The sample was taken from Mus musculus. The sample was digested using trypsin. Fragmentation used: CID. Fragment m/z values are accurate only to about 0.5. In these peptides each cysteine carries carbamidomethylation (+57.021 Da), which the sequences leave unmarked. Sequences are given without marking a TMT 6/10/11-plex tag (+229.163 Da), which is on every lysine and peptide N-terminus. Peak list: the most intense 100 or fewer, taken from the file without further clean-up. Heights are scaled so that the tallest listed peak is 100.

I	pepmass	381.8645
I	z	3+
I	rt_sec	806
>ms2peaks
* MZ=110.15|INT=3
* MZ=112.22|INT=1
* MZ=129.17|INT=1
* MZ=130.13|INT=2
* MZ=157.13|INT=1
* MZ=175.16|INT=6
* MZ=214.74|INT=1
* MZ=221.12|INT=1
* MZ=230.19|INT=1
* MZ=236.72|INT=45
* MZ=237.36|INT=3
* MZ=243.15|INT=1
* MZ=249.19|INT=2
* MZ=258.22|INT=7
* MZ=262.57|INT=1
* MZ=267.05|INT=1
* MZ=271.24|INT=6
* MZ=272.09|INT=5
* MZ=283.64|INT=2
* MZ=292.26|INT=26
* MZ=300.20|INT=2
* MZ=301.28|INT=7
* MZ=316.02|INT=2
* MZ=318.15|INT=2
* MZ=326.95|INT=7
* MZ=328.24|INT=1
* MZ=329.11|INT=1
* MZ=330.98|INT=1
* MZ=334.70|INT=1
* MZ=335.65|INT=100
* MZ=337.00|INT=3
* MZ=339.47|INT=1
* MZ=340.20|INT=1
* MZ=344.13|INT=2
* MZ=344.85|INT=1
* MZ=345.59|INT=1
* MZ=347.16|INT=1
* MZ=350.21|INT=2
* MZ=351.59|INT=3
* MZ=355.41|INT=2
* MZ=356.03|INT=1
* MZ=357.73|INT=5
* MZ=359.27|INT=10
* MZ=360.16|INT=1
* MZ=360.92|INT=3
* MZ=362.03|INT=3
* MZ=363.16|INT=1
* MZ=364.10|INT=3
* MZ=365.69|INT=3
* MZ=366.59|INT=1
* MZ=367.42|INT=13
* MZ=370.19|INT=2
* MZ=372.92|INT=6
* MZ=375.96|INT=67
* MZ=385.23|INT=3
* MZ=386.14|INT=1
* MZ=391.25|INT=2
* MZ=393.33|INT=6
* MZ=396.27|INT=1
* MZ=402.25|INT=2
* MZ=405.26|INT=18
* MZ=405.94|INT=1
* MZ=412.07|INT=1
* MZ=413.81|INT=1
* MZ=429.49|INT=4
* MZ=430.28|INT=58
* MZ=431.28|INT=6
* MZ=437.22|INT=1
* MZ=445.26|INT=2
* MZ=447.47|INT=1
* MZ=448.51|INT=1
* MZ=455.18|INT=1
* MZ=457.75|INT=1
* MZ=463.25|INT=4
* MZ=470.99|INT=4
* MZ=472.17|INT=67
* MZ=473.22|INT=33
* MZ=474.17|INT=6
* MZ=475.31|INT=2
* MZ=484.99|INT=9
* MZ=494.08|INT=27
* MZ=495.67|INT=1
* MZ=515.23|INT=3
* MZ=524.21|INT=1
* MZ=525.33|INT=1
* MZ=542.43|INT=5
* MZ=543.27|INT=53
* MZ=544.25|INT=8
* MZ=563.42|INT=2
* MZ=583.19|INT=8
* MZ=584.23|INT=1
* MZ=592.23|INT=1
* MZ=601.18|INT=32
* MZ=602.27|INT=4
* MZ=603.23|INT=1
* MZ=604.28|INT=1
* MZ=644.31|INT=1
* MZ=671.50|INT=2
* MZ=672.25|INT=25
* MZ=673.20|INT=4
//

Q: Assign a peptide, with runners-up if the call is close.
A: EAIEHCR (prob. 0.99)

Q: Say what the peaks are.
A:
175.16 y1
472.17 y3
236.72 y3++
601.18 y4
301.28 y4++
357.73 y5++
393.33 y6++
359.27 b1
430.28 b2
543.27 b3
672.25 b4
405.26 b5++
484.99 b6++
583.19 y4-H2O
292.26 y4-H2O++
375.96 p-H2O+++
110.15 imm H
360.16 b1 M+1
431.28 b2 M+1
544.25 b3 M+1
584.23 y4-H2O M+1
602.27 y4 M+1
673.20 b4 M+1

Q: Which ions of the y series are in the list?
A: y1, y3, y4, y5 and y6.

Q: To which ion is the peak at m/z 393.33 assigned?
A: The peak at m/z 393.33 is the ion y6++, which here means the last 6 residues (AIEHCR), charge 2+.

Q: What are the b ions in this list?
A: b1, b2, b3, b4, b5 and b6.